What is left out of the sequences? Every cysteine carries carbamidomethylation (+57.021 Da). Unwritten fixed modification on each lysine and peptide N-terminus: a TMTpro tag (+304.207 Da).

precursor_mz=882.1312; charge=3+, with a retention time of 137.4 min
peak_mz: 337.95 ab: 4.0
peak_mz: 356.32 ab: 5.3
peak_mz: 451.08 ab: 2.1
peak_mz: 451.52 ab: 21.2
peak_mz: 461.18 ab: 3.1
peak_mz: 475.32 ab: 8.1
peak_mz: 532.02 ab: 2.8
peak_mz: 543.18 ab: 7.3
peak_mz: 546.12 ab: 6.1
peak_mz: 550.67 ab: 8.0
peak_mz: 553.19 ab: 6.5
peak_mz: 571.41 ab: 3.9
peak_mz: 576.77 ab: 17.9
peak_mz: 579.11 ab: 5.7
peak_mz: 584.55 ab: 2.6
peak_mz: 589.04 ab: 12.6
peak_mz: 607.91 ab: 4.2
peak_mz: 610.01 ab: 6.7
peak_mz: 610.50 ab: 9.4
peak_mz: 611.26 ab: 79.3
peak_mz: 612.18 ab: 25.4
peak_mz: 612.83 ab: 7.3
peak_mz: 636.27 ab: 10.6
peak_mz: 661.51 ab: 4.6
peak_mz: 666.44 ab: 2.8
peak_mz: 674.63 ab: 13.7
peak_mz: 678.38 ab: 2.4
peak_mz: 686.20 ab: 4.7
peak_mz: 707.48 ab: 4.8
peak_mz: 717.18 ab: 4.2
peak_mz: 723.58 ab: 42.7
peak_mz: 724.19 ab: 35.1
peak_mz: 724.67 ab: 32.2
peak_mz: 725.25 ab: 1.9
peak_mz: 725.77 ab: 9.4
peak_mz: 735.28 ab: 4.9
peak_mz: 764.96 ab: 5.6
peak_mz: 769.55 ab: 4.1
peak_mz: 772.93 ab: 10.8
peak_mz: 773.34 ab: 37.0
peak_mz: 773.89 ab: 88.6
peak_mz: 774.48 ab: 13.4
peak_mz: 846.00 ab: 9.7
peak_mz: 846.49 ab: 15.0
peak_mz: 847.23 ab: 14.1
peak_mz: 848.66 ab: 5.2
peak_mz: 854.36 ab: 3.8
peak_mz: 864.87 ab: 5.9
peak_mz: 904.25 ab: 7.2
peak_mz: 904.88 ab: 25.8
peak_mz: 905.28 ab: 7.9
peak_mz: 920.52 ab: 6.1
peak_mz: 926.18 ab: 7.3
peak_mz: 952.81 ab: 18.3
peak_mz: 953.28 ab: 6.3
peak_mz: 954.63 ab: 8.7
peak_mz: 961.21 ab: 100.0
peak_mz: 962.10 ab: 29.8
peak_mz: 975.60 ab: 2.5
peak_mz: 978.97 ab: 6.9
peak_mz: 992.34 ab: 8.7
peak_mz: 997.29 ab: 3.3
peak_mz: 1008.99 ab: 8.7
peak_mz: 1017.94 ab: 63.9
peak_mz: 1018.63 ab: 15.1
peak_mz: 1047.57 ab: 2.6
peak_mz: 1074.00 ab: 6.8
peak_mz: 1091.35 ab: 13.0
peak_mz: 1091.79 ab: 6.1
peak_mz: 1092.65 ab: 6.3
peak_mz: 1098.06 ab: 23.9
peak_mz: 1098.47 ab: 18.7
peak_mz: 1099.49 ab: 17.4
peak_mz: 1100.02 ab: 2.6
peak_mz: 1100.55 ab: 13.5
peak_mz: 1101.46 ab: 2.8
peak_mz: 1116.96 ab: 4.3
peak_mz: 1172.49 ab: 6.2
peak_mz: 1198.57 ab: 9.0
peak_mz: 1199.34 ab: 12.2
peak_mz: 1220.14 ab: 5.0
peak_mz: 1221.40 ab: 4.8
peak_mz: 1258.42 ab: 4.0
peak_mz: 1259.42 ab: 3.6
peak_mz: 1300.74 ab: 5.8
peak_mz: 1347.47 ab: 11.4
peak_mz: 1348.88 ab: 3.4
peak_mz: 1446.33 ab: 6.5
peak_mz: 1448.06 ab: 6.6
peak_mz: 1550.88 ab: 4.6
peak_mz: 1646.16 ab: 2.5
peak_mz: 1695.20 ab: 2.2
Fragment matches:
610.50  b9++
611.26  y2
612.18  y2 M+1
674.63  b10++
723.58  b11++
773.89  b12++
847.23  b13++
904.88  b14++
961.21  b15++
992.34  b7
1017.94  b16++
1091.35  b8
1198.57  y7
1347.47  b10
Assignment: ASSPDDDVQQVVFDLICK (99%)
Modified residues: only the fixed ones; Molecular formula: C103[13C]14H188N24[15N]4O38S; Monoisotopic mass: 2643.3711 Da; Bonds covered: 10 of 17; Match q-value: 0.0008; Protein: Protein DOP1A (Dop1a, Q8BL99); Protein positions: 1138-1155; Taxon: Mus musculus; Measured neutral mass: 2643.372 Da

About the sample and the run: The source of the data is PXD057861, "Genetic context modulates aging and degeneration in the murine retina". In terms of species, the sample is from Mus musculus. Sample details: material: retina; mixed conditions: nine mouse strains at 4, 12 and 18 months, both sexes, plus pooled carrier channel. Digestion of the proteins employed trypsin. Acquisition: CID on Orbitrap Eclipse. Fragment masses are of low resolution, good to about 0.5 m/z.